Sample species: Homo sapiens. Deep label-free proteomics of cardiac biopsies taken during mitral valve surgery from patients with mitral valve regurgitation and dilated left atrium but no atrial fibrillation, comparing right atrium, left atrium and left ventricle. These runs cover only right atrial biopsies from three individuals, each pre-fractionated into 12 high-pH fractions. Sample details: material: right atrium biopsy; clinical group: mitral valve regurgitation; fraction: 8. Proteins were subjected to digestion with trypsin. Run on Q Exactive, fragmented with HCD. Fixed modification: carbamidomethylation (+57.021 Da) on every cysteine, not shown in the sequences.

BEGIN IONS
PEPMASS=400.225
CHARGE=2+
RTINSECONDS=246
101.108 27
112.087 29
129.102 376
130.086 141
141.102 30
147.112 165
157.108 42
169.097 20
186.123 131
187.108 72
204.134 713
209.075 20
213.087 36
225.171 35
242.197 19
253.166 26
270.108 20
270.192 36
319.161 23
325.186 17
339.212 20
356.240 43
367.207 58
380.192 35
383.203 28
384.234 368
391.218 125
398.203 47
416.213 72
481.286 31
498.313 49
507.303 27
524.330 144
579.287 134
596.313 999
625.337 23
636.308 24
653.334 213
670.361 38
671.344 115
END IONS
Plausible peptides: {"RLNPDGK": 0.99}
Elemental formula: C33H58N12O11; Calculated mass: 798.4348 Da; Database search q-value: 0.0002; From protein: DnaJ homolog subfamily B member 1 (DNAJB1, P25685); Location: 189-195; Species: Homo sapiens; Neutral mass: 798.435 Da
Peak identities: 101.11 [imm K]; 112.09 [imm R-NH3]; 129.10 [y1-H2O]; 130.09 [y1-NH3]; 147.11 [y1]; 186.12 [y2-H2O]; 187.11 [y2-NH3]; 204.13 [y2]; 213.09 [int(PD)]; 242.20 [a2]; 253.17 [b2-NH3]; 270.11 [int(PDG)]; 270.19 [b2]; 319.16 [y3]; 325.19 [int(LNP)]; 356.24 [a3]; 367.21 [b3-NH3]; 384.23 [b3]; 391.22 [parent-H2O^2]; 398.20 [y4-H2O]; 416.21 [y4]; 481.29 [b4]; 579.29 [b5-NH3]; 596.31 [b5]; 625.34 [a6]; 636.31 [b6-NH3]; 653.33 [b6]